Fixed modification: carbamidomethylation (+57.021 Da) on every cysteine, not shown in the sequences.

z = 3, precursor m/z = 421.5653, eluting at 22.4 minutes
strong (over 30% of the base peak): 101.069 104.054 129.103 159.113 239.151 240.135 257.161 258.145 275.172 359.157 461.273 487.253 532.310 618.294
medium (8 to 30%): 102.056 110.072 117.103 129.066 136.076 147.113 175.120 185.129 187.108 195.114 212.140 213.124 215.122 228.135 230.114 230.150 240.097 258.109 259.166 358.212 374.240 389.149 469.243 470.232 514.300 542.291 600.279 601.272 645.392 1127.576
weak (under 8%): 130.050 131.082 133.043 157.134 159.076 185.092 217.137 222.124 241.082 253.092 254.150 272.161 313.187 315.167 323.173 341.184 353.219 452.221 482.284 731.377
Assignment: KTQEMIASVQK (99%)
PTMs: none | Elemental formula: C53H95N15O18S | Precursor mass error: +3.2 ppm | Share of listed intensity explained: 74% | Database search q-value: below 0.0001 | Order not shown by the fragments: K1-T2
Fragment assignments: 147.113 is y(1) | 275.172 is y(2) | 374.240 is y(3) | 461.273 is y(4) | 532.310 is y(5) | 645.392 is y(6) | 230.150 is b(2) | 358.212 is b(3) | 487.253 is b(4) | 618.294 is b(5) | 731.377 is b(6) | 129.103 is y(1)-H2O | 257.161 is y(2)-H2O | 258.145 is y(2)-NH3 | 514.300 is y(5)-H2O | 212.140 is b(2)-H2O | 213.124 is b(2)-NH3 | 341.184 is b(3)-NH3 | 469.243 is b(4)-H2O | 600.279 is b(5)-H2O | 601.272 is b(5)-NH3 | 131.082 is int(AS-CO) | 157.134 is int(IA-CO) | 159.076 is int(AS) | 159.113 is int(SV-CO) | 185.129 is int(IA) | 187.108 is int(SV) | 228.135 is int(VQ) | 230.114 is int(TQ) | 240.097 is int(QE-H2O) | 254.150 is int(IAS-H2O) | 258.109 is int(QE) | 272.161 is int(IAS) | 315.167 is int(SVQ) | 359.157 is int(TQE) | 389.149 is int(QEM) | 102.056 is immonium E | 104.054 is immonium M

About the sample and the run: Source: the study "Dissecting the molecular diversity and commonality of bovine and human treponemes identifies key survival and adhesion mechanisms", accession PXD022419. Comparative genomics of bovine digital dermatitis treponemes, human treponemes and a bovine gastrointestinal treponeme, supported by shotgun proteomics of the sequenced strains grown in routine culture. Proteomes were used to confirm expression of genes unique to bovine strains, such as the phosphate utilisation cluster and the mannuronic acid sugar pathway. Recorded for this sample: material: cell pellet. The sample was digested using trypsin. The measurements were made on Q Exactive.